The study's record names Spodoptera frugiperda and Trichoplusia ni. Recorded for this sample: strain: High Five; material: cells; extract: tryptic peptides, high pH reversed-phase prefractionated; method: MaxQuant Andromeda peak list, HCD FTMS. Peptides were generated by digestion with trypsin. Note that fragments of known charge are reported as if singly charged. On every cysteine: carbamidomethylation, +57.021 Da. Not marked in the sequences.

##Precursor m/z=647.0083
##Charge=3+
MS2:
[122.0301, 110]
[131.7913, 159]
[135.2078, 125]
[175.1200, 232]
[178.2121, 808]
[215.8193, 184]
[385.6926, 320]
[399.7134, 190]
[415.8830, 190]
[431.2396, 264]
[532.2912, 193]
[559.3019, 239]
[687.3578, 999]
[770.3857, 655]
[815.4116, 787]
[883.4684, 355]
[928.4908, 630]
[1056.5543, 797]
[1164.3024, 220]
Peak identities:
m/z 175.1200: y1+ +R
m/z 431.2396: y3+ +QQ
m/z 559.3019: y4+ +Q
m/z 687.3578: y5+ +Q
m/z 815.4116: y6+ +Q
m/z 928.4908: y7+ +L
m/z 1056.5543: y8+ +Q
m/z 770.3857: b6+
m/z 385.6926: b6++
m/z 883.4684: b7+ +I
What it could be:
1. KQQEQQIQLQQQQQR | 0.99
Modifications: none
Formula: C79H135N29O28
Theoretical neutral mass: 1938.0031 Da
Error: -0.0 ppm
Explained intensity: 71%
Bond coverage: 8 of 14
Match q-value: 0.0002
Precursor neutral mass: 1938.003 Da